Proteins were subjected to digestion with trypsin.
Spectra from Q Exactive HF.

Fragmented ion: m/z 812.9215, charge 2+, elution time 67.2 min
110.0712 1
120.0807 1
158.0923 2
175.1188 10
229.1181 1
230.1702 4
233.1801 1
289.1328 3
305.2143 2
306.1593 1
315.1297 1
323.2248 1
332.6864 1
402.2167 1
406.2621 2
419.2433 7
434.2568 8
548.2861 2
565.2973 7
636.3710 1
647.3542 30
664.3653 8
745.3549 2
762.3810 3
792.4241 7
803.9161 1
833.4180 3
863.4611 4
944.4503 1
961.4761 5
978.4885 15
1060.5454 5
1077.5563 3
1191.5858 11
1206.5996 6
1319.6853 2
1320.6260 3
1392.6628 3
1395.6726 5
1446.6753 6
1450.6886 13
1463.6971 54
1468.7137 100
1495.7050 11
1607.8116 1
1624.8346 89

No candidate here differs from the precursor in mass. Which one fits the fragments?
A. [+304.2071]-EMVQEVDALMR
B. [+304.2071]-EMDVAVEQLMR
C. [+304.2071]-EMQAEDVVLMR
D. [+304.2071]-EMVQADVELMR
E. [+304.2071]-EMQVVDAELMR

D: [+304.2071]-EMVQADVELMR. Count of matched b and y ions: 13 for A, 9 for B, 9 for C, 19 for D and 13 for E.

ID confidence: confident, 99%
Peak identities: 1624.8346 parent; 647.3542 y5; 978.4885 b6; 1191.5858 y10; 175.1188 y1; 434.2568 b1; 664.3653 b3; 419.2433 y3; 565.2973 b2; 792.4241 b4; 1206.5996 b8; 961.4761 y8; 1060.5454 y9; 863.4611 b5; 833.4180 y7; 762.3810 y6; 1077.5563 b7; 289.1328 y2-NH3; 305.2143 intact tag; 158.0923 y1-NH3; 1319.6853 b9; 548.2861 y4; 745.3549 y6-NH3; 406.2621 a1; 306.1593 y2; 402.2167 y3-NH3; 315.1297 int(QAD); 944.4503 y8-NH3; 803.9161 parent-H2O^2+; 636.3710 a3